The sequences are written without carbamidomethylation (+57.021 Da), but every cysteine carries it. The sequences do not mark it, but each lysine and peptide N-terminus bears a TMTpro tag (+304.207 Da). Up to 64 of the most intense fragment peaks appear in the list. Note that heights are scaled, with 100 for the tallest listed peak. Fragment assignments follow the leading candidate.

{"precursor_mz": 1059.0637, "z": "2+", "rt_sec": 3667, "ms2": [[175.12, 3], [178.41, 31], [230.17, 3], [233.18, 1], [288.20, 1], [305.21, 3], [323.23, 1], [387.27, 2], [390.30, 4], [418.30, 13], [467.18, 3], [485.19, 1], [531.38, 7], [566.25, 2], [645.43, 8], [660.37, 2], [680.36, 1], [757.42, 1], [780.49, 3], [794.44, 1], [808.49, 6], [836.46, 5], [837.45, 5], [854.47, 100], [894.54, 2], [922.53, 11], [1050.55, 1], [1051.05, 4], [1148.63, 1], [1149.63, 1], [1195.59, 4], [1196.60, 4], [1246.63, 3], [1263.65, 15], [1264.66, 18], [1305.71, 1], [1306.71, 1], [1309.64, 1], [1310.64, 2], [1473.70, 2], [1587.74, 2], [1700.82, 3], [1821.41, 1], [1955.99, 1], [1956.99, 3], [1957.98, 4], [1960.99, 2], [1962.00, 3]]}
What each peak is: y1 (175.12), y2 (288.20), y3 (387.27), y6 (660.37), y7 (757.42), y8 (854.47), y11 (1195.59), y12 (1309.64), b1 (418.30), b2 (531.38), b3 (645.43), b4 (808.49), b5 (922.53), b7 (1148.63), b8 (1263.65), y8-H2O (836.46), y8-NH3 (837.45), b8-NH3 (1246.63), a1 (390.30), a4 (780.49), a5 (894.54), parent-NH3(2+) (1050.55), intact tag (305.21), b7 isotope (1149.63), y11 isotope (1196.60), b8 isotope (1264.66), y12 isotope (1310.64)
Likeliest peptide: LLNYNPEDPPGSEVLR (99%)
Modifications: only the fixed ones
Mass error: +0.2 ppm
Explained intensity: 76%
Residues the ladder does not order: P6-E7, G11-E13

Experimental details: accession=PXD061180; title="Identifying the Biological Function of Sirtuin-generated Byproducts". Organism(s): Homo sapiens. Conditions of this sample: strain: HCT116; material: cell lysate; extract: soluble fraction after 48-58 °C heat gradient; multiplexed treatments: water control, O-acetyl-ADP-ribose, ADP-ribose, nicotinamide, NAD, AMP (1 mM each). The protein sample was treated with trypsin for digestion. Fragmentation was carried out by HCD, with Orbitrap Fusion Lumos as the instrument.